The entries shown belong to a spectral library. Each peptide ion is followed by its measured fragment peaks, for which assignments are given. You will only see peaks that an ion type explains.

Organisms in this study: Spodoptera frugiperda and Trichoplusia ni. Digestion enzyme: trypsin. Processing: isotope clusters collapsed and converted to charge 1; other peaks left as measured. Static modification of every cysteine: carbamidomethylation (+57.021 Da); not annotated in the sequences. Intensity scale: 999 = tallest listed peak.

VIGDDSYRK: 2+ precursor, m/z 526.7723
136.076	149 [imm. Y]
185.165	355 [a2]
213.160	75 [b2]
553.314	61 [y4]
668.337	81 [y5]
783.366	46 [y6]
840.385	999 [y7]
953.470	155 [y8]
Conf.: 99%

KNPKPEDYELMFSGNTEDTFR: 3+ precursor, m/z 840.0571
120.081	239 [imm. F]
175.119	65 [y1]
226.155	100 [int. PK]
423.236	105 [y3]
538.259	112 [y4]
607.812	133 [b10(2+)]
768.361	214 [y6]
882.410	139 [y7]
939.424	493 [y8]
954.457	74 [b8-18]
972.461	94 [b8]
1009.428	86 [y9-17]
1026.452	999 [y9]
1101.526	251 [b9]
1173.519	852 [y10]
1214.609	88 [b10]
1304.561	291 [y11]
Conf.: 99%